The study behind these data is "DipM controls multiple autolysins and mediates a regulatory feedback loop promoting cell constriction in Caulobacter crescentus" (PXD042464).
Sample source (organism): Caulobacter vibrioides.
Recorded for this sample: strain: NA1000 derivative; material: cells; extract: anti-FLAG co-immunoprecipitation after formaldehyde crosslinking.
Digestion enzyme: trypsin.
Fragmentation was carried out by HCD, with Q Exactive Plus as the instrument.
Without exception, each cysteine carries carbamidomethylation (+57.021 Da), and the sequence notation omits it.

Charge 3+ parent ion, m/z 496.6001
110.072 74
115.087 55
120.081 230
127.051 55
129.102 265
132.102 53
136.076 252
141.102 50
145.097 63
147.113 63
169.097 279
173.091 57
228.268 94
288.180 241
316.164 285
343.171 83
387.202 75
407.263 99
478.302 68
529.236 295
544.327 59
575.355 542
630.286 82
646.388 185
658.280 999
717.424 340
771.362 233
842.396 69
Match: ARGEDEIAAPAFLK
Certainty: secure, 99%
PTMs: none
Formula: C66H106N18O21
Observed mass: 1486.778 Da
Peak labels:
120.081 immonium F
129.102 y1-H2O
141.102 internal AP-CO
147.113 y1
169.097 internal AP
288.180 y5++
316.164 internal PAF
343.171 internal RGE
387.202 internal APAF
407.263 y3
478.302 y4
529.236 b5
575.355 y5
630.286 a6
646.388 y6
658.280 b6
717.424 y7
771.362 b7
842.396 b8